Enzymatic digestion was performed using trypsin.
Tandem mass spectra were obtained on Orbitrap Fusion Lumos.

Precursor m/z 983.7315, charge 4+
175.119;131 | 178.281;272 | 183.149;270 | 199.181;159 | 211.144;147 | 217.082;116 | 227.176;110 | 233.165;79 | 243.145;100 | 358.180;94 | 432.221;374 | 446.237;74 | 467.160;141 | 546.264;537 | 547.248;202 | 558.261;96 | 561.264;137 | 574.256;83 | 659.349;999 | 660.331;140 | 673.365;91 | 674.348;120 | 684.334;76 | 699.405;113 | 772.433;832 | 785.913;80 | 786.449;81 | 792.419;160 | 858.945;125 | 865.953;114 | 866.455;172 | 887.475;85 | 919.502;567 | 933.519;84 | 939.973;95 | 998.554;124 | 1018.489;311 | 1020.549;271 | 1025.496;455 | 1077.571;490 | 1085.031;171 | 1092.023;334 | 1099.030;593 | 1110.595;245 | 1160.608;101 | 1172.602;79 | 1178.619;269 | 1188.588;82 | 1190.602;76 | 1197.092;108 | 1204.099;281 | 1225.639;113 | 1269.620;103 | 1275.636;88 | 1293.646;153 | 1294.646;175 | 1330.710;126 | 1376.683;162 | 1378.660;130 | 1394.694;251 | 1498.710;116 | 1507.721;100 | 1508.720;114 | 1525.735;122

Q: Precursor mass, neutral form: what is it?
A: Applying (m/z − 1.00728) × 4 yields 3930.897 Da.

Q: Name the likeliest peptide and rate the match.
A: LINKETGEVKDQEVFM(ox)GDFPIMTDTGTFIINGAER
Confidence: almost certain
Lower-ranked matches: none

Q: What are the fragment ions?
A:
175.119 y1+
432.221 y4+
546.264 y5+
659.349 y6+
772.433 y7+
919.502 y8+
1020.549 y9+
1077.571 y10+
1178.619 y11+
1293.646 y12+
1394.694 y13+
1525.735 y14+
227.176 b2+
699.405 b6+
792.419 b14++
865.953 b15++
1025.496 b18++
1099.030 b19++
1204.099 b21++
1269.620 b22++
1160.608 y11-H2O+
1275.636 y12-H2O+
1376.683 y13-H2O+
1507.721 y14-H2O+
1508.720 y14-NH3+
1498.710 b27-NH3++
199.181 a2+
183.149 internal-PI-CO
211.144 internal-PI
217.082 internal-TD
243.145 internal-NK
467.160 internal-FM(ox)GD
558.261 internal-PIMTD
866.455 b15++ M+1
1294.646 y12+ M+1

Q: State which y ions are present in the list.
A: y1, y4, y5, y6, y7, y8, y9, y10, y11, y12, y13 and y14.

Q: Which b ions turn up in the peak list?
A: b2, b6, b14, b15, b18, b19, b21 and b22.

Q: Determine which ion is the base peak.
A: Peak at m/z 659.349, assigned y6+: the last 6 residues (INGAER), charge 1+.

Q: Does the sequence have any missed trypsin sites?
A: After K4 and K10; 2 in total.